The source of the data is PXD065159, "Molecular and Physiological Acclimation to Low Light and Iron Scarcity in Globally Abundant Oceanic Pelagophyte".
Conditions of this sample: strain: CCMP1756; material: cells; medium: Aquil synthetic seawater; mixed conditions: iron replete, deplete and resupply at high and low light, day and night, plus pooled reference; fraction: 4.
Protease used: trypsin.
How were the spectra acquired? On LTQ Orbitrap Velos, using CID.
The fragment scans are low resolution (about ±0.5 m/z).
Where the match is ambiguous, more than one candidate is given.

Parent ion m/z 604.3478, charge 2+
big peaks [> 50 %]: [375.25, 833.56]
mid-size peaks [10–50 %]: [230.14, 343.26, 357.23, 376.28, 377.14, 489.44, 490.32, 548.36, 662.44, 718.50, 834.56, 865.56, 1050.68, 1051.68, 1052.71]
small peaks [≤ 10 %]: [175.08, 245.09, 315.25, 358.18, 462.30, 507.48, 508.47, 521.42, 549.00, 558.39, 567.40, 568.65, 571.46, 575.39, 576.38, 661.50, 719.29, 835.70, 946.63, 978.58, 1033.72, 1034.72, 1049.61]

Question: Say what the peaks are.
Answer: {"375.25": "y3", "833.56": "b5", "834.56": "b5 isotope", "376.28": "y3 isotope", "490.32": "y4 or b2", "343.26": "b1", "865.56": "y7", "718.50": "y6 or b4", "357.23": "y3-H2O", "1033.72": "b7", "946.63": "b6", "315.25": "a1", "175.08": "y1", "1034.72": "b7 isotope", "462.30": "a2"}

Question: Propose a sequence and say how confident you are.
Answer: (+229.16)-LFDLDLSR, probability 99%

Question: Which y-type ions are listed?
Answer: y1, y3 and y7.

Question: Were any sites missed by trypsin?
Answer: It has none.

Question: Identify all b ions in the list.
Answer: b1, b5, b6 and b7.